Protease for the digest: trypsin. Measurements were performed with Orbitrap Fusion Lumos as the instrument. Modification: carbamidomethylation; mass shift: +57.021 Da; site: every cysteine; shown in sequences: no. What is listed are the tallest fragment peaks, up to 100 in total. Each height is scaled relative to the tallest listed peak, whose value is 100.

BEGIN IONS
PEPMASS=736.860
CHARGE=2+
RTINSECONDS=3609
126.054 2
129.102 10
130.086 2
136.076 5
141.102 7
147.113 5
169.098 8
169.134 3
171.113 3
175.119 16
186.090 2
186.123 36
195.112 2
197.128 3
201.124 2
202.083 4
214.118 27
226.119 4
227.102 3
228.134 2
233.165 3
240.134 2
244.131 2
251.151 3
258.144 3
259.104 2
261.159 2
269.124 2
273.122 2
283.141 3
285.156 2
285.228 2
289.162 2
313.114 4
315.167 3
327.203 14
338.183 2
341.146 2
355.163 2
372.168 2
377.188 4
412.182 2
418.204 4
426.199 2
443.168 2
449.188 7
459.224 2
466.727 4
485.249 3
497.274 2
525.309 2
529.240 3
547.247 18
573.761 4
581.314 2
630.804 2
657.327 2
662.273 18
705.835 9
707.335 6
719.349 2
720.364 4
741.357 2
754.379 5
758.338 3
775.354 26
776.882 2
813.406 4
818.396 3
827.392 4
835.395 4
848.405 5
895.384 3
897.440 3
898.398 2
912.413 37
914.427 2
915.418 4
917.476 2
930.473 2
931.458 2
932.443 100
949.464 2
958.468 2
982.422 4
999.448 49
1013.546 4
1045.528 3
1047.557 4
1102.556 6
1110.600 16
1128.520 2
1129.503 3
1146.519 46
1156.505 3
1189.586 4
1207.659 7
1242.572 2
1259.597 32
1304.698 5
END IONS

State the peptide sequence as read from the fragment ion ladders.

The 2+ precursor ion, m/z 736.860, has neutral mass 1471.705 Da.

Series: y; read from: C-terminus; start: water plus a proton (19.018):
y1 175.119: +156.101 = R
y3 418.204: +243.085 = a gap that may be D + Q, or E + N, or G + W (this step gives no order)
y4 547.247: +129.043 = E
y5 662.273: +115.026 = D
y6 775.354: +113.081 = L/I
y7 912.413: +137.059 = H
y8 999.448: +87.035 = S
y9 1146.519: +147.071 = F
y10 1259.597: +113.078 = L/I
From the last y ion to the whole peptide (MH+): 213.12 = a gap that may be G + R, or N + V (this step gives no order)

b series | from N-terminus | start H+ (1.007):
b2 214.118: +213.111 = a gap that may be G + R, or N + V (this step gives no order)
b3 327.203: +113.085 = L/I

These steps get as far as <gap 213.111>LFSHLDE<gap 243.085>R, leaving the gaps open. Any L could be I.

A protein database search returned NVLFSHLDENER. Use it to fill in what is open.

Gap 213.111 -> NV (213.111)
Gap 243.085 -> NE (243.086)
Its calculated mass is 1471.706 Da, and the precursor gives 1471.705.

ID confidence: high
Labelled peaks:
175.119	y1
418.204	y3
547.247	y4
662.273	y5
775.354	y6
912.413	y7
999.448	y8
1146.519	y9
573.761	y9++
1259.597	y10
214.118	b2
327.203	b3
529.240	y4-H2O
758.338	y6-NH3
895.384	y7-NH3
982.422	y8-NH3
1242.572	y10-NH3
186.123	a2
233.165	int. LF-CO
251.151	int. HL
261.159	int. LF
338.183	int. SHL
372.168	int. FSH
485.249	int. LFSH
Probable second peptide in the scan: VANSGIPQGCLMAR (2+, m/z 737.37): b2 171.113, b3 285.156, y6 707.335, y7 835.395, y8 932.443, y9 1045.528, y10 1102.556, y11 1189.586